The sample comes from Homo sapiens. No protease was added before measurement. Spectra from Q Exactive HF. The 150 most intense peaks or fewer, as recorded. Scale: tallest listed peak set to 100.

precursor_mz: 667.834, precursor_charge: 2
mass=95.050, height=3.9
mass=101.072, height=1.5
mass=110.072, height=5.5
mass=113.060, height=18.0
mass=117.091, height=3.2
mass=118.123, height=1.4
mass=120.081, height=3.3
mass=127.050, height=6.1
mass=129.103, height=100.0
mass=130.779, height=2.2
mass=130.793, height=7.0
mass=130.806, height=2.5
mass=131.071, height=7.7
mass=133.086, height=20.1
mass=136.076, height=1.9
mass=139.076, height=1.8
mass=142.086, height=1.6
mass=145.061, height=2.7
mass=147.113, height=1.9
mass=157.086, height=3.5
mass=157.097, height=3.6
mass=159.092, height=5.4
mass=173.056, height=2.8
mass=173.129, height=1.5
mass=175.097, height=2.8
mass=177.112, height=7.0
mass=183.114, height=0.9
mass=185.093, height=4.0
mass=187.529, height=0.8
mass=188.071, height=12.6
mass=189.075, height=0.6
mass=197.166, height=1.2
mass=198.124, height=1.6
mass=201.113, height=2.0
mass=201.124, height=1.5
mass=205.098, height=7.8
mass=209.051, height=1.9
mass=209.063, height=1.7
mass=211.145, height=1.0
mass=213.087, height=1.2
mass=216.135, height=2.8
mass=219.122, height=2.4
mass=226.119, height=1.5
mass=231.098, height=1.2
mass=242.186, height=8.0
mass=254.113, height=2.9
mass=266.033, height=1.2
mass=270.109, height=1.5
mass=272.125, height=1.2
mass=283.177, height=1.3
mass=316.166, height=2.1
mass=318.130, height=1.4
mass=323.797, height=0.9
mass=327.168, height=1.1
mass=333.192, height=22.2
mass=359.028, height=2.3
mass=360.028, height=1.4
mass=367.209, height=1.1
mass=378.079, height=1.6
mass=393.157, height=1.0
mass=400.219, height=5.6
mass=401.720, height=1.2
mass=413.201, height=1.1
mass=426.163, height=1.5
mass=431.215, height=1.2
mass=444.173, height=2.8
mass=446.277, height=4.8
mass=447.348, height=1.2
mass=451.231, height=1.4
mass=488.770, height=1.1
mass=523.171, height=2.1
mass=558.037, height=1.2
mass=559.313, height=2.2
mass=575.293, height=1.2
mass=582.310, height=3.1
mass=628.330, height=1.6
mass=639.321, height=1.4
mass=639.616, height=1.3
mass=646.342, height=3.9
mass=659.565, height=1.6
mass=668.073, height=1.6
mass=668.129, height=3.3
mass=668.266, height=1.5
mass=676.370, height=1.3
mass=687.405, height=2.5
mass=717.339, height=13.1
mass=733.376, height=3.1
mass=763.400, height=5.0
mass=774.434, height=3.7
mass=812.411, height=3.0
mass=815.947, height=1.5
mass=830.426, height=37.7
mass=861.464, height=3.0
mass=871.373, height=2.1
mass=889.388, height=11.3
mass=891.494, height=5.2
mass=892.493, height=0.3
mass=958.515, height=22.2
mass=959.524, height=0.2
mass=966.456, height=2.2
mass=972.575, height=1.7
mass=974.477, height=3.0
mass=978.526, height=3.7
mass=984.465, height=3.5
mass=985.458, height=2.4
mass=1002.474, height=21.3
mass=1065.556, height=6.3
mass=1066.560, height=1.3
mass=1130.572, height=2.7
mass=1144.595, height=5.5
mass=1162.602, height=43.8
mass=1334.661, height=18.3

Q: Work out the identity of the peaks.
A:
ion	m/z
a2	145.061
immonium W	159.092
b2	173.056
y1	205.098
PSS-H2O internal	254.113
b3	270.109
PSS internal	272.125
y2-NH3	316.166
STE internal	318.130
y2	333.192
PSSK internal	400.219
b5-H2O	426.163
STEI internal	431.215
b5	444.173
y3	446.277
y11++	639.321
y5	676.370
y6	763.400
b9-H2O	871.373
b9	889.388
y7	891.494
y7 M+1	892.493
a10	974.477
y8	978.526
b10-H2O	984.465
b10	1002.474
y9	1065.556
y9 M+1	1066.560
b11	1130.572
y10-H2O	1144.595
y10	1162.602
precursor	1334.661

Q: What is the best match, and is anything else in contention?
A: GDPSSKSTEIKW 99%

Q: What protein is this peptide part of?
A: Protein SET (SET, Q01105), residues 162 to 173.

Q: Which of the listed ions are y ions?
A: y1, y2, y3, y5, y6, y7, y8, y9, y10 and y11.